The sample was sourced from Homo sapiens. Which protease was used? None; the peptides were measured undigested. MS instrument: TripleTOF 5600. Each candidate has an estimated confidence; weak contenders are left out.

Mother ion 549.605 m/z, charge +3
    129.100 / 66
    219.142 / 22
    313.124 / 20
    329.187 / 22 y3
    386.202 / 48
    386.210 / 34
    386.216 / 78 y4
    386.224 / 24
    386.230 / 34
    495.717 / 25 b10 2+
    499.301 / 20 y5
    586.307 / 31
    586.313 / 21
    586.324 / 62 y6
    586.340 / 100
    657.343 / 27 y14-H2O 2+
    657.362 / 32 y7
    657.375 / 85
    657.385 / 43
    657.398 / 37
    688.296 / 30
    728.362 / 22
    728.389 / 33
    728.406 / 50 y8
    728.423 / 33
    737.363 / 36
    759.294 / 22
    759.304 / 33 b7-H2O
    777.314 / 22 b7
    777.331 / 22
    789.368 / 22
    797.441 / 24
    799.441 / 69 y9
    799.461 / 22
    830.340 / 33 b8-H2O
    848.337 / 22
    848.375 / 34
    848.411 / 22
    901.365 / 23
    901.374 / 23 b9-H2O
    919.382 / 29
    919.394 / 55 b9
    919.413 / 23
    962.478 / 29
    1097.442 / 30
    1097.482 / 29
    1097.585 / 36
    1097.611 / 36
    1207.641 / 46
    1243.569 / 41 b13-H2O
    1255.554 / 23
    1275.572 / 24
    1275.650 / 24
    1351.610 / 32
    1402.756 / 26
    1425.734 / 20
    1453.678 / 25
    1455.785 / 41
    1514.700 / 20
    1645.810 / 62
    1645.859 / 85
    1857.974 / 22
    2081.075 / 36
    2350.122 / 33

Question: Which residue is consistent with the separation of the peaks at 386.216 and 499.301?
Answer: The difference is 113.085, which corresponds to leucine or isoleucine (L/I), residue mass 113.084.

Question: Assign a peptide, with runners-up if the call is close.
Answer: {"EDARSM(+15.99)AAAAASLGGPR": "99%"}

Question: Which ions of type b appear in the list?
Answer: b7, b9 and b10.

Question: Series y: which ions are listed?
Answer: y3, y4, y5, y6, y7, y8 and y9.

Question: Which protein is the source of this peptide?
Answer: Proton-transporting V-type ATPase complex assembly regulator TMEM9 (TMEM9, Q9P0T7), residues 133 to 149.